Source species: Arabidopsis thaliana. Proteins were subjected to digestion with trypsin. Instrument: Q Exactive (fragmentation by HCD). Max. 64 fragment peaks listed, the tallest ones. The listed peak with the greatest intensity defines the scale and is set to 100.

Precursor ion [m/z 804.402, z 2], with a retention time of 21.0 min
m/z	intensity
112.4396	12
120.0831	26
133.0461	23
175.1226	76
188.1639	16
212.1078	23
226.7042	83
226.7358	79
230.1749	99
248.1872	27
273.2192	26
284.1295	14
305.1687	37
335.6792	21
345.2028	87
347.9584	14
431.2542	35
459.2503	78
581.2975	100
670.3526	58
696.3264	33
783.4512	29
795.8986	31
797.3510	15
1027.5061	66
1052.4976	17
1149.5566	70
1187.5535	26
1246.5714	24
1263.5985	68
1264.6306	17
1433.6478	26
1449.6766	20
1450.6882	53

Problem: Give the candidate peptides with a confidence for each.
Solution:
- (tmt)-DNPNIEDC(cam)VFR	very high

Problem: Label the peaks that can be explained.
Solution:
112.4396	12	?
120.0831	26	immonium F
133.0461	23	immonium C(cam)
175.1226	76	y1
188.1639	16	?
212.1078	23	NP internal
226.7042	83	?
226.7358	79	?
230.1749	99	intact tag
248.1872	27	?
273.2192	26	?
284.1295	14	?
305.1687	37	y2-NH3
335.6792	21	?
345.2028	87	b1
347.9584	14	?
431.2542	35	a2
459.2503	78	b2
581.2975	100	y4
670.3526	58	b4
696.3264	33	y5
783.4512	29	?
795.8986	31	p-NH3++
797.3510	15	?
1027.5061	66	b7
1052.4976	17	y8
1149.5566	70	y9
1187.5535	26	b8
1246.5714	24	y10-NH3
1263.5985	68	y10
1264.6306	17	?
1433.6478	26	?
1449.6766	20	?
1450.6882	53	?

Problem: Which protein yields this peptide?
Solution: Peptidyl-prolyl cis-trans isomerase CYP38, chloroplastic (CYP38, Q9SSA5), residues 249 to 259 (other genes whose proteins hold it: 1).